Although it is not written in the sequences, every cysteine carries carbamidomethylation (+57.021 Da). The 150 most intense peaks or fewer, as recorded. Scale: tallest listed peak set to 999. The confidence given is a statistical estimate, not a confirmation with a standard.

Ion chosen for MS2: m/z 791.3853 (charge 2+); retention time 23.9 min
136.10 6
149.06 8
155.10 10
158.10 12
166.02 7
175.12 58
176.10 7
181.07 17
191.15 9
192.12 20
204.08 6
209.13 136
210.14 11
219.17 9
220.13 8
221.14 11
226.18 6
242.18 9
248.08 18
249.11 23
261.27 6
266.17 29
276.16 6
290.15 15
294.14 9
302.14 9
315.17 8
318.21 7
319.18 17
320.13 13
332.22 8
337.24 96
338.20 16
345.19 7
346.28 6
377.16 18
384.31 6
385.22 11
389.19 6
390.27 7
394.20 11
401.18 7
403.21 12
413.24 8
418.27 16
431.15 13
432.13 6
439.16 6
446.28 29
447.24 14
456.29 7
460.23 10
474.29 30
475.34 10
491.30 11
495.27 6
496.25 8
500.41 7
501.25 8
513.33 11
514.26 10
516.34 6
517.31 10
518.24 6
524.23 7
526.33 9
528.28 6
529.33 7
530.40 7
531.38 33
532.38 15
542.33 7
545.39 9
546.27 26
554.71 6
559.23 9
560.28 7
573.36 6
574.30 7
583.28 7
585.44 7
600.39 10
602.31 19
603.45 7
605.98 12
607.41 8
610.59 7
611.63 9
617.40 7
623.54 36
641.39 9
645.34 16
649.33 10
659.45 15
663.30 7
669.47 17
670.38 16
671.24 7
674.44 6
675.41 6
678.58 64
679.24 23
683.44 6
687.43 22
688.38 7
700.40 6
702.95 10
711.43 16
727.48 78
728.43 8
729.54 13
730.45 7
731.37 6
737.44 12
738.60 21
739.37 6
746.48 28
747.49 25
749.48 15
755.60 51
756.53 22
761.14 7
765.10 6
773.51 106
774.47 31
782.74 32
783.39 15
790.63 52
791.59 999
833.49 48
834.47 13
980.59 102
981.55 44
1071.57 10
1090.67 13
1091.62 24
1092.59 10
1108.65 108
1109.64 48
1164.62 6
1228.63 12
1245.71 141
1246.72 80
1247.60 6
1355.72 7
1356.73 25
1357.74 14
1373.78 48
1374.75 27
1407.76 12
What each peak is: 158.10 y1-NH3; 175.12 y1; 181.07 a2; 191.15 b2-H2O; 209.13 b2; 290.15 y2; 319.18 b3-H2O; 337.24 b3; 418.27 y3; 446.28 a4; 456.29 b4-H2O; 474.29 b4; 475.34 b4 isotope; 513.33 y4-H2O; 531.38 y4; 532.38 y4 isotope; 602.31 b5; 603.45 b5 isotope; 623.54 y10^2; 641.39 y5-H2O; 659.45 y5; 678.58 y11-H2O^2; 687.43 y11^2; 746.48 y6; 749.48 b6; 782.74 parent-H2O^2; 833.49 y7; 834.47 y7 isotope; 980.59 y8; 981.55 y8 isotope; 1091.62 y9-NH3; 1092.59 y9-NH3 isotope; 1108.65 y9; 1109.64 y9 isotope; 1164.62 b10; 1228.63 y10-NH3; 1245.71 y10; 1246.72 y10 isotope; 1355.72 y11-H2O; 1356.73 y11-NH3; 1357.74 y11-NH3 isotope; 1373.78 y11; 1374.75 y11 isotope; 1407.76 b12
Proposed sequence: AHQHQFSSQLQDR - very strong
PTMs: none
Calculated mass: 1580.7444 Da
Backbone bonds with an ion: 11 of 12
From protein: Uncharacterized protein (Tb11.02.0800, Q386I2)
Residues: 1241-1253
Organism: Trypanosoma brucei
Residues the ladder does not order: A1-H2

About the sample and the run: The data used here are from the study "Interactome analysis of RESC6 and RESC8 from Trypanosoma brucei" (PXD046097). Derived from Trypanosoma brucei. The study asks how the organizer protein RESC14 shapes protein interactions within the RNA editing substrate binding complex in Trypanosoma brucei mitochondria. RESC6 and RESC8 were TurboID-tagged in a RESC14 RNAi background, biotinylated mitochondrial proteins were pulled down with streptavidin, and the parental 29-13 cells served as the negative control. Sample conditions: strain: procyclic form 29-13; material: mitochondrial extract; extract: streptavidin pulldown of biotinylated proteins; genotype: RESC8-TurboID, RESC14 RNAi. Protease for the digest: trypsin. Data were collected with HCD fragmentation on Orbitrap Fusion Lumos. Low-resolution MS/MS; allow 0.5 m/z on fragment masses.